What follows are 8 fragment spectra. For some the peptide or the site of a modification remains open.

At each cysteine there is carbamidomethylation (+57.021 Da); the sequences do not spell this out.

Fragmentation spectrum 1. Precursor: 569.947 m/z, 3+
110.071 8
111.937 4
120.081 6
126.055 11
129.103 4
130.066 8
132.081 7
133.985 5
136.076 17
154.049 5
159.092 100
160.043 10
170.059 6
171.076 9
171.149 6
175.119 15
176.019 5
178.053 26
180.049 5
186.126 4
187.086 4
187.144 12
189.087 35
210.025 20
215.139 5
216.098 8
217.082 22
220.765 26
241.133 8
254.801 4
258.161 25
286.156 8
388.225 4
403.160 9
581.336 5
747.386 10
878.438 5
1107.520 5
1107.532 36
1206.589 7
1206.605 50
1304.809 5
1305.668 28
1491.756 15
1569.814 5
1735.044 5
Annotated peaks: nothing assigned
Matches: unidentified

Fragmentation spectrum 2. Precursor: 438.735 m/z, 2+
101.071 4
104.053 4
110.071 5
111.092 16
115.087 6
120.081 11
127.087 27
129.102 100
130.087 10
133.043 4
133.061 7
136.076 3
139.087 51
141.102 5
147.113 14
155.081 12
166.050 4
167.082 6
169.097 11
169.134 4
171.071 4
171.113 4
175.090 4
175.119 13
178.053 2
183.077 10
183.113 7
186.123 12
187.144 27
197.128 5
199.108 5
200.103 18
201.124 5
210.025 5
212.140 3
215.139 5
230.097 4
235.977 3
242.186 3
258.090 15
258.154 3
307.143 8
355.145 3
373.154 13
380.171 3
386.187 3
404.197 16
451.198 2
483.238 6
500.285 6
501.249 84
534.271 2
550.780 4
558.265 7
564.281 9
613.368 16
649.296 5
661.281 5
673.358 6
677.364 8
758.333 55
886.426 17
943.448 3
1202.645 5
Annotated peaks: {"Q immonium": 101.071, "M immonium": 104.053, "y1": 175.119, "b2-NH3": 183.077, "b2": 200.103, "y2-CH4SO": 258.154, "y3": 451.198, "y4-CH4SO": 500.285, "y4": 564.281, "y5-CH4SO": 613.368, "y5": 677.364}
Matches:
1. AQILEM[+15.9949]R [60%]
2. something unlisted [40%]

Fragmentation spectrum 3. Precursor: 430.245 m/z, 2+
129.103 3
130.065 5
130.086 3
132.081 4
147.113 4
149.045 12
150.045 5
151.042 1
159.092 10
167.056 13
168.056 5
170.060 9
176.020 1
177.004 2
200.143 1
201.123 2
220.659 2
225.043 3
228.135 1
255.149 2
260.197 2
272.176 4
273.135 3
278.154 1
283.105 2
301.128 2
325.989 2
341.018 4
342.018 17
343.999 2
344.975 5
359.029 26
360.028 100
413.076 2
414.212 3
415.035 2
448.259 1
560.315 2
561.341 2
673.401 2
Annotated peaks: nothing assigned
Matches: no reliable match

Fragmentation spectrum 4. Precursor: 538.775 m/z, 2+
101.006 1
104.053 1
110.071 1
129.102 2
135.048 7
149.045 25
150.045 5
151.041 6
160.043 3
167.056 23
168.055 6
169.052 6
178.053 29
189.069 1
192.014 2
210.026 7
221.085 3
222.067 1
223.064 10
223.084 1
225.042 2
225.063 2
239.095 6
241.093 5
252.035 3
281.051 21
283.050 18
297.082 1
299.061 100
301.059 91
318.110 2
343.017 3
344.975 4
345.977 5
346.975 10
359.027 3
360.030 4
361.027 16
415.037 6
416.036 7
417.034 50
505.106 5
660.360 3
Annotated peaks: {"M immonium": 104.053, "y1-H2O": 129.102, "b2": 189.069, "b3": 318.110, "y7": 660.360}
Matches:
1. MGEVGAGQVTK [25%]
2. something unlisted [75%]

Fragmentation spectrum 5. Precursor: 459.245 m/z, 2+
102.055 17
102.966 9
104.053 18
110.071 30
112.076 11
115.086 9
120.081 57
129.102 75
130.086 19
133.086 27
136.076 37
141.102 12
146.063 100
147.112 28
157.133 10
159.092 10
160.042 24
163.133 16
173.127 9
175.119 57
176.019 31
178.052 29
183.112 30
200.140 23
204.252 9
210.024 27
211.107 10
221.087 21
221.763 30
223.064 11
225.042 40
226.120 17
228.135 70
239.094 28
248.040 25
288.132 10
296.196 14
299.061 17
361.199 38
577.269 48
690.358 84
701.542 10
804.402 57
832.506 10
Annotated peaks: {"E immonium": 102.055, "W immonium": 159.092, "y1": 175.119, "a2": 200.140, "b2-NH3": 211.107, "b2": 228.135, "y2": 361.199, "y4": 577.269, "y5": 690.358, "y6": 804.402}
Matches:
1. INISEWR [30%]
2. INLSEWR [30%]
3. LNISEWR [30%]

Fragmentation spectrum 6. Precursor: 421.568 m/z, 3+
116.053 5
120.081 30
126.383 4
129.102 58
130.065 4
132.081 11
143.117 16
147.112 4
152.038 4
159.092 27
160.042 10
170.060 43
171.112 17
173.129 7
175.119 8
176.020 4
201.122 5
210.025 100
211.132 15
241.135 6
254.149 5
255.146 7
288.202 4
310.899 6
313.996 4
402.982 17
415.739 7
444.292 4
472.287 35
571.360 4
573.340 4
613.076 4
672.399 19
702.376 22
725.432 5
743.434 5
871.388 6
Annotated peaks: {"F immonium": 120.081, "W immonium": 159.092, "y1": 175.119, "y2": 288.202, "y7 2+": 415.739, "y4": 444.292, "y5": 573.340, "y6": 702.376}
Matches:
1. WVFKEEGVLR [95%]
Mods: none

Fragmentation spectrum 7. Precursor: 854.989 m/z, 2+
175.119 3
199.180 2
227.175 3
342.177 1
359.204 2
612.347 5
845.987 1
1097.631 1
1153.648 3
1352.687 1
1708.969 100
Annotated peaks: nothing assigned
Matches: unassigned

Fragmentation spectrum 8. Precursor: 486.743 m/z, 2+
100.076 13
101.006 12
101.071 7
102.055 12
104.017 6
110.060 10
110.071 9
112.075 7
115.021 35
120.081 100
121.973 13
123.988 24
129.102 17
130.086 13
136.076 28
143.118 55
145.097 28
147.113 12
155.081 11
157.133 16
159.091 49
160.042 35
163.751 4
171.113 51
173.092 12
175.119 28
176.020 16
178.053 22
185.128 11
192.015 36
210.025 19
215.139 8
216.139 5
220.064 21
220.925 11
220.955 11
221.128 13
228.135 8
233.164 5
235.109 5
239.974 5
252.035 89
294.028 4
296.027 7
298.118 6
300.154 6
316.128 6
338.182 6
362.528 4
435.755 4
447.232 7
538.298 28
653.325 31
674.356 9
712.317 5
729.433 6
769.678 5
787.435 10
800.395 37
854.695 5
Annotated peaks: {"F immonium": 120.081, "Y immonium": 136.076, "a2": 145.097, "b2-H2O": 155.081, "b2": 173.092, "y1": 175.119, "y2": 338.182, "y4": 538.298, "y5": 653.325, "y6": 800.395}
Matches:
1. ATFDSLYR [80%]
2. something unlisted [20%]

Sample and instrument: enzyme=trypsin. Note that the instrument was Orbitrap Fusion. Where isotope peaks gave a fragment's charge, it was converted to its singly charged m/z.